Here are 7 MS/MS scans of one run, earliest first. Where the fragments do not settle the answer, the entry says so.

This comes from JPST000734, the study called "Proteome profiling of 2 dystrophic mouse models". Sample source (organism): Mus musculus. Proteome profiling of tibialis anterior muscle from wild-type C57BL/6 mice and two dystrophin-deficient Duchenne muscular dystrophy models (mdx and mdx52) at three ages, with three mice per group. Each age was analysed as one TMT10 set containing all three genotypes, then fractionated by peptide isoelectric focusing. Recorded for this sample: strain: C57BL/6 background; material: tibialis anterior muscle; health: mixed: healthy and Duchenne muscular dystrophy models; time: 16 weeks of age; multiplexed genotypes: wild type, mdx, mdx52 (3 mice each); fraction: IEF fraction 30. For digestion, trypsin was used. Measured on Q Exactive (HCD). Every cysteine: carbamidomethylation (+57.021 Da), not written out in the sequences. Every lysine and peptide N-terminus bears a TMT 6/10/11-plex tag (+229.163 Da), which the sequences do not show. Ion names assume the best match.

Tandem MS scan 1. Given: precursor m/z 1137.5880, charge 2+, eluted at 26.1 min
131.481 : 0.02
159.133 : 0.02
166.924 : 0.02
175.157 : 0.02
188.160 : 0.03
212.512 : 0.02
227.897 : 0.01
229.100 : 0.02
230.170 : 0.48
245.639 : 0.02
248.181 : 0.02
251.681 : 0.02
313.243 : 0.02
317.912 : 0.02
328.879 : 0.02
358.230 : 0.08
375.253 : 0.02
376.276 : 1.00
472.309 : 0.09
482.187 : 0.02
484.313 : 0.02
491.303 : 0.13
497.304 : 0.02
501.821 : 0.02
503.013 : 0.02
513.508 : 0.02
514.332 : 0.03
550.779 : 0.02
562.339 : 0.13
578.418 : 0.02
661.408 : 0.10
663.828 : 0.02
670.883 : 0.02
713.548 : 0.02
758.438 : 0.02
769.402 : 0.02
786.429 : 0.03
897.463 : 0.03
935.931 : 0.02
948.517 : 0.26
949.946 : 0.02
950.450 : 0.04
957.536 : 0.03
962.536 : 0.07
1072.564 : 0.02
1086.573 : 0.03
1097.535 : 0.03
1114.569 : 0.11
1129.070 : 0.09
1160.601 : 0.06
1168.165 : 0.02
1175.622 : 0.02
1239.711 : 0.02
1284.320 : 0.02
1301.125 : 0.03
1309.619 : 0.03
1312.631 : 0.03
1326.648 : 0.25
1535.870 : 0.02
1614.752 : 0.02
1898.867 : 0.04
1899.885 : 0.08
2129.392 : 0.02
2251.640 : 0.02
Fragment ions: y1 at 376.276, y2 at 491.303, y3 at 562.339, y4 at 661.408, y7 at 948.517, y9 at 1160.601, b1 at 358.230, b2 at 514.332, b4 at 786.429, b7 at 1114.569, b9 at 1326.648, b9 2+ at 663.828, b15 2+ at 949.946, y13-NH3 at 1614.752, y15-NH3 2+ at 950.450, b2-NH3 at 497.304, b4-NH3 at 769.402, b5-NH3 at 897.463, b7-NH3 at 1097.535, b9-NH3 at 1309.619, a4 at 758.438, a7 at 1086.573, precursor-NH3 2+ at 1129.070, whole tag at 230.170
Matches:
  QREE(+14.02)QAEPDGTEVADK (prob. 0.45)
  QRE(+14.02)EQAEPDGTEVADK (prob. 0.45)
The doubt is over which residue is modified.
Measured neutral mass: 2273.161 Da

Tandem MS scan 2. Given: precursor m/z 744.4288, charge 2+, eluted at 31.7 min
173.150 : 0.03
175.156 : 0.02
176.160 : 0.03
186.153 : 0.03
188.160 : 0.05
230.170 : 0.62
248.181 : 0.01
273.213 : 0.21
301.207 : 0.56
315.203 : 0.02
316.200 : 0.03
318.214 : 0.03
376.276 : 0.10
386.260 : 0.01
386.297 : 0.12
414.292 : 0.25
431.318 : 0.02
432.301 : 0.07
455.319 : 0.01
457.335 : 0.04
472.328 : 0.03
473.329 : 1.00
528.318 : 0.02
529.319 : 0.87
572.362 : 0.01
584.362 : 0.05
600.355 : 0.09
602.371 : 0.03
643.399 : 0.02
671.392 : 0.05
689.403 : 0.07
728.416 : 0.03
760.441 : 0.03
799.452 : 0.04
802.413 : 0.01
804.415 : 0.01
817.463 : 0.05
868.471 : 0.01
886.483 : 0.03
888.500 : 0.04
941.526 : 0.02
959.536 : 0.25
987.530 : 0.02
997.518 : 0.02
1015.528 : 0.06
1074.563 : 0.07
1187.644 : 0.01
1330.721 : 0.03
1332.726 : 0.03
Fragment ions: y1 at 376.276, y2 at 473.329, y3 at 602.371, y4 at 689.403, y5 at 760.441, y6 at 817.463, y7 at 888.500, y8 at 959.536, y9 at 1074.563, y10 at 1187.644, b1 at 301.207, b2 at 414.292, b3 at 529.319, b4 at 600.355, b5 at 671.392, b6 at 728.416, b7 at 799.452, b8 at 886.483, b9 at 1015.528, y2-H2O at 455.319, y3-H2O at 584.362, y8-H2O at 941.526, b8-H2O at 868.471, b9-H2O at 997.518, a1 at 273.213, a2 at 386.297, a4 at 572.362, a5 at 643.399, a9 at 987.530, whole tag at 230.170
Matches:
  AIN(+0.98)AAGASEPK (prob. 0.99)
Modifications: deamidation on N3 | Molecular formula: C59[13C]8H112N14[15N]2O21 | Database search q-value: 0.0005 | Species: Mus musculus | Measured neutral mass: 1486.843 Da | Order not fixed by the main ion series: none

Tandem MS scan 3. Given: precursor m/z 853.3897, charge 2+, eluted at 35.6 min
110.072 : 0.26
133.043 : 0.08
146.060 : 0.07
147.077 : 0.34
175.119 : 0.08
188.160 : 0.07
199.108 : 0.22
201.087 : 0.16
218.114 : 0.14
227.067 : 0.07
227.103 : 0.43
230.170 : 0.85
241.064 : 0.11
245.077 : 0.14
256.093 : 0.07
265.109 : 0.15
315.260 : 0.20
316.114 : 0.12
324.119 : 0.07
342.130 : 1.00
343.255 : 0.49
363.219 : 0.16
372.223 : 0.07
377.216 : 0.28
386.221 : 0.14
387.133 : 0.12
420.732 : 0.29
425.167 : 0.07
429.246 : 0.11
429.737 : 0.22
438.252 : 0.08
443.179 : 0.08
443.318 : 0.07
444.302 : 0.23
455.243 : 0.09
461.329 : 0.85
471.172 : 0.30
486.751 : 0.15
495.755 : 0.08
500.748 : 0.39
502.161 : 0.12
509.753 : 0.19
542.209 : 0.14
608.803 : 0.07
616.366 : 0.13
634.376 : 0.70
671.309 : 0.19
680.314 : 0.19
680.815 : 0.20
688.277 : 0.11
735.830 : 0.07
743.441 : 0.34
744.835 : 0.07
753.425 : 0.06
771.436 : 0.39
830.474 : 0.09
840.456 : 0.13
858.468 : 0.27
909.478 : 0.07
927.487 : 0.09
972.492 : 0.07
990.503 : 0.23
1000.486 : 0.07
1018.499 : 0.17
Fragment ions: y1 at 147.077, y2 at 218.114, y6 at 688.277, b1 at 343.255, b2 at 444.302, b3 at 634.376, b4 at 771.436, b5 at 858.468, b6 at 1018.499, b6 2+ at 509.753, b9 2+ at 680.314, b10 2+ at 744.835, y2-NH3 at 201.087, b3-H2O at 616.366, b4-H2O at 753.425, b5-H2O at 840.456, b6-H2O at 1000.486, b6-H2O 2+ at 500.748, b9-H2O 2+ at 671.309, b10-H2O 2+ at 735.830, a1 at 315.260, a4 at 743.441, a5 at 830.474, a6 at 990.503, int. DEA at 316.114, int. PED-H2O at 324.119, int. PED at 342.130, int. CPE at 387.133, int. PEDE at 471.172, int. CPED at 502.161, int. PEDEA at 542.209, H immonium at 110.072, C(cam) immonium at 133.043, whole tag at 230.170, b9 2+ 13C at 680.815
Matches:
  LTW(+3.99)HSCPEDEAQ (prob. 0.90)
Modifications: oxidation to kynurenine on W3 | Molecular formula: C69[13C]4H109N18[15N]O26S | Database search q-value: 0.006 | Species: Mus musculus | Measured neutral mass: 1704.765 Da | Order not fixed by the main ion series: P7-D9

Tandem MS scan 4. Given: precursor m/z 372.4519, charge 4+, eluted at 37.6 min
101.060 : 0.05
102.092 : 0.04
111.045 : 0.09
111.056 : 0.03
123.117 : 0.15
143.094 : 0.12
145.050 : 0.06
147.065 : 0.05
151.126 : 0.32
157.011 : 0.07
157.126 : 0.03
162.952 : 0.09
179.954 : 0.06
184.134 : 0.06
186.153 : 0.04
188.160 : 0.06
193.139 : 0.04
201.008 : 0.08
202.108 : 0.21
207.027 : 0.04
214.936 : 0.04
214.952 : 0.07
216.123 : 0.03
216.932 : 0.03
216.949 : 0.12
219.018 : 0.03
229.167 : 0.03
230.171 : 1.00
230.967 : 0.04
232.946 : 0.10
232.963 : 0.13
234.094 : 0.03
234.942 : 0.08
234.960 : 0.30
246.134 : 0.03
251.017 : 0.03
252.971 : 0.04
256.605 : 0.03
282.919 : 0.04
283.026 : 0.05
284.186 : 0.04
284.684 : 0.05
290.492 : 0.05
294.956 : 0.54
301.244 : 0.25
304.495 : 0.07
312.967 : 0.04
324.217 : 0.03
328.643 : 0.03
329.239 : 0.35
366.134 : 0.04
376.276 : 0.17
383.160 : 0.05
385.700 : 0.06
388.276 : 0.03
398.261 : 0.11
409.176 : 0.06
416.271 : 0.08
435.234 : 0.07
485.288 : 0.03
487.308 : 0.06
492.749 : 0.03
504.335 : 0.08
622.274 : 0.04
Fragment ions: y1 at 376.276, y2 at 504.335, y4 2+ at 385.700, y5 2+ at 435.234, y6 2+ at 492.749, b1 at 329.239, b2 at 416.271, y2-NH3 at 487.308, b2-H2O at 398.261, b3-H2O at 485.288, a1 at 301.244, a2 at 388.276, int. VID(+37.95) at 366.134, whole tag at 230.171
Matches:
  VSSDVIDQK and a calcium ion in place of two protons (+37.947 Da), position not fixed by the fragments (prob. 0.90)
Species: Mus musculus | Measured neutral mass: 1485.778 Da

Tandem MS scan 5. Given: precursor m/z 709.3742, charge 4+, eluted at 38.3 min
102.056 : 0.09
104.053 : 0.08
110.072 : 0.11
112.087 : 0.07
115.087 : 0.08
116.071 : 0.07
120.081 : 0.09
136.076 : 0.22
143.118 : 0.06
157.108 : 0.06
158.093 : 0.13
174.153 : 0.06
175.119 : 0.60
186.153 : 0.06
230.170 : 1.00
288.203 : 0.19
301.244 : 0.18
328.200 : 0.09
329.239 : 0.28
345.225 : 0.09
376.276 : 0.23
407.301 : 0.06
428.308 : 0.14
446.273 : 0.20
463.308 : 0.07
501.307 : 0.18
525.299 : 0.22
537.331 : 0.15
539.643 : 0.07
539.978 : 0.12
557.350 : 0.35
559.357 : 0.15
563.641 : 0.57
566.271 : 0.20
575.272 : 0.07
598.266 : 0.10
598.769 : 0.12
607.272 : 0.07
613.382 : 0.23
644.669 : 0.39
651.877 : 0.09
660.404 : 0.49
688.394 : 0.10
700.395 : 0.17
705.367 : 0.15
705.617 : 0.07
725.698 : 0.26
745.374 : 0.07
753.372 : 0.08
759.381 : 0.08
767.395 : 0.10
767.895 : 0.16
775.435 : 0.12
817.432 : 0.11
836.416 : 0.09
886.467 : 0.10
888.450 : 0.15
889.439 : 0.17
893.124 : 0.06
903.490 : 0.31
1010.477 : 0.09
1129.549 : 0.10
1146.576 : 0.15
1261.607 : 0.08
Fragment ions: y1 at 175.119, y2 at 288.203, y3 at 345.225, y4 at 446.273, y5 at 559.357, y6 at 660.404, y7 at 775.435, y8 at 903.490, y10 at 1146.576, y11 at 1261.607, b1 at 329.239, b2 at 428.308, b3 at 557.350, b4 at 688.394, b5 at 817.432, b7 2+ at 651.877, b9 3+ at 525.299, b10 3+ at 563.641, b12 3+ at 644.669, b14 3+ at 725.698, b15 3+ at 759.381, y1-H2O at 157.108, y1-NH3 at 158.093, y3-NH3 at 328.200, y8-NH3 at 886.467, y10-NH3 at 1129.549, a1 at 301.244, E immonium at 102.056, M immonium at 104.053, R-NH3 immonium at 112.087, whole tag at 230.170
Matches:
  VVEMEQKRN(+0.98)DQDQDTITGLR (prob. 0.85)
  VVEMEQ(+0.98)KRNDQDQDTITGLR (prob. 0.05)
The doubt is over which residue is modified.
Modifications: deamidation on N9 | Molecular formula: C112[13C]8H202N32[15N]2O42S | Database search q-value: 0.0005 | Measured neutral mass: 2833.468 Da | Order not fixed by the main ion series: Q6-K7, R8-N9, Q11-D12

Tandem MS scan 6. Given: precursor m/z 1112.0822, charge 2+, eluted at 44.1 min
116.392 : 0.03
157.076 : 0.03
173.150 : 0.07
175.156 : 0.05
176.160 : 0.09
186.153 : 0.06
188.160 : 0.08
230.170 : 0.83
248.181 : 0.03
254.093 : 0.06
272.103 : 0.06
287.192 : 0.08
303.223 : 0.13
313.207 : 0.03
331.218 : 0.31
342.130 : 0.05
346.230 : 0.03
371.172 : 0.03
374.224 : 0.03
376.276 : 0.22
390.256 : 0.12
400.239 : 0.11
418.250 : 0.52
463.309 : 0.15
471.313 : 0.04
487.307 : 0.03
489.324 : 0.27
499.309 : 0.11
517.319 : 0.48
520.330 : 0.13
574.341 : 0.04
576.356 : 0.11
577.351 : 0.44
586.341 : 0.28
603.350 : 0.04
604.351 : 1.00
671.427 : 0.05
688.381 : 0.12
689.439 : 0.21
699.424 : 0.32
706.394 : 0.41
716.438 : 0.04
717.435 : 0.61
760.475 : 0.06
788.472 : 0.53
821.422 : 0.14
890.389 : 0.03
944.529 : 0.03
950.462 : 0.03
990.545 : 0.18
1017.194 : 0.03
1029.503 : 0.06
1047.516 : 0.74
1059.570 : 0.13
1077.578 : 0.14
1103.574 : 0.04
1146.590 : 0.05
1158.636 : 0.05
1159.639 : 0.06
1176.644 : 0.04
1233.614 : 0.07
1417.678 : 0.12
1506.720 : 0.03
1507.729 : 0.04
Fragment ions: y1 at 376.276, y2 at 463.309, y3 at 520.330, y4 at 577.351, y5 at 706.394, y6 at 821.422, y7 at 950.462, y8 at 1047.516, y9 at 1146.590, y10 at 1233.614, y12 at 1506.720, b1 at 331.218, b2 at 418.250, b3 at 517.319, b4 at 604.351, b5 at 717.435, b6 at 788.472, b7 at 990.545, b8 at 1077.578, b9 at 1176.644, y5-H2O at 688.381, y8-H2O at 1029.503, y11-H2O at 1417.678, b2-H2O at 400.239, b3-H2O at 499.309, b4-H2O at 586.341, b5-H2O at 699.424, b8-H2O at 1059.570, b9-H2O at 1158.636, a1 at 303.223, a2 at 390.256, a3 at 489.324, a4 at 576.356, a5 at 689.439, a6 at 760.475, precursor-NH3 2+ at 1103.574, int. PED at 342.130, whole tag at 230.170, b9-H2O 13C at 1159.639, y12 13C at 1507.729
Matches:
  TSVSLAW(+15.99)SVPEDEGGSK (prob. 0.90)
Modifications: oxidation on W7 | Molecular formula: C91[13C]8H157N21[15N]2O34 | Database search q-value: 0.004 | Species: Mus musculus | Measured neutral mass: 2222.150 Da | Order not fixed by the main ion series: none

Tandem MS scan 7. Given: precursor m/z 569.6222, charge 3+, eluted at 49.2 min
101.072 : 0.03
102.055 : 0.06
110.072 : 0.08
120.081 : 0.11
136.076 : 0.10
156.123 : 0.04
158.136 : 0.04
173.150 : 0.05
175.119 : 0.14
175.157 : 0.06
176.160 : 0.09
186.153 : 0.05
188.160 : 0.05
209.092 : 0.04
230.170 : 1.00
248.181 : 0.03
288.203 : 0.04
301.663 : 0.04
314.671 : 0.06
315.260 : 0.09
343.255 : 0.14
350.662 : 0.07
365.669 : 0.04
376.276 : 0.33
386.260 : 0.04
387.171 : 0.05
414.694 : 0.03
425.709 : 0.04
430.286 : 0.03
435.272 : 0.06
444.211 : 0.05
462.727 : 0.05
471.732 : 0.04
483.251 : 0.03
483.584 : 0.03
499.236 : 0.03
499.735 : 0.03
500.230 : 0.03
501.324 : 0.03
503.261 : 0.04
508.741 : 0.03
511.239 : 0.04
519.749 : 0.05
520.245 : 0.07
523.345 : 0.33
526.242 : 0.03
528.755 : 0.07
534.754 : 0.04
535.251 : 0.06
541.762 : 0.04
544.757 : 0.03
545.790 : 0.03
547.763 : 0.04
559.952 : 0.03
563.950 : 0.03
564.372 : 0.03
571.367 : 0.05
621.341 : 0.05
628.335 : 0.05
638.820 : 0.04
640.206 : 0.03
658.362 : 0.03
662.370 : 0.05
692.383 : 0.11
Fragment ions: y1 at 376.276, y2 at 523.345, y5 2+ at 444.211, b1 at 343.255, b2 at 430.286, b4 at 692.383, y4-NH3 2+ at 387.171, y6-H2O 2+ at 499.236, y6-NH3 2+ at 499.735, a1 at 315.260, precursor-NH3 3+ at 563.950, Q immonium at 101.072, F immonium at 120.081, whole tag at 230.170
Matches:
  LSFDQPNDFK + a potassium ion in place of a proton (+37.956 Da) (site open) (prob. 0.90)
Species: Mus musculus | Measured neutral mass: 1705.845 Da